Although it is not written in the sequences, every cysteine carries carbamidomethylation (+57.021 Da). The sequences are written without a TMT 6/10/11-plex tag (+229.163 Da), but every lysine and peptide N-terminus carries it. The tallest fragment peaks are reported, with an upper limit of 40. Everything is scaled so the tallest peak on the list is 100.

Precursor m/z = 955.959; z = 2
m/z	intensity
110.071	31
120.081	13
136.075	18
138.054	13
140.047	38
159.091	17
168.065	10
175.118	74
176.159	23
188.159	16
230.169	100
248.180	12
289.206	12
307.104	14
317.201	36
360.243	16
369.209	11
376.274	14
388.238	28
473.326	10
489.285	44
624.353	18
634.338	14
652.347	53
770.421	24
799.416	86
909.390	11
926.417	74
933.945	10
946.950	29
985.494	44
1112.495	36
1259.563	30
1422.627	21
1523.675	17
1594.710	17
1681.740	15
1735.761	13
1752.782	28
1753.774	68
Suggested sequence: SATYFWPSSTSYER
How sure: very high, 99%
Next best: -
Elemental formula: C85[13C]4H124N19[15N]O27
Neutral mass: 1909.903 Da
Residues whose order the peaks leave open: P7-E13
Peak labels: immonium F 120.081, immonium Y 136.075, immonium W 159.091, y(1) 175.118, whole tag 230.169, a(1) 289.206, b(1) 317.201, a(2) 360.243, b(2) 388.238, b(3) 489.285, a(4) 624.353, b(4)-H2O 634.338, b(4) 652.347, b(5) 799.416, y(8)-NH3 909.390, y(8) 926.417, p-H2O++ 946.950, b(6) 985.494, y(9) 1112.495, y(10) 1259.563, y(11) 1422.627, y(12) 1523.675, y(13) 1594.710

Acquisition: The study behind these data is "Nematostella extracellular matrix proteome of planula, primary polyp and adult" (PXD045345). Sample: Nematostella vectensis. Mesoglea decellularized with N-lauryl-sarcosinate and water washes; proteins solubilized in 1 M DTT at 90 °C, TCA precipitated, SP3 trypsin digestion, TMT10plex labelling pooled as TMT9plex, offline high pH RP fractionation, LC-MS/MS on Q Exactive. Experimental condition: material: decellularized mesoglea (extracellular matrix). Digestion enzyme: trypsin. Analysis was carried out on Q Exactive.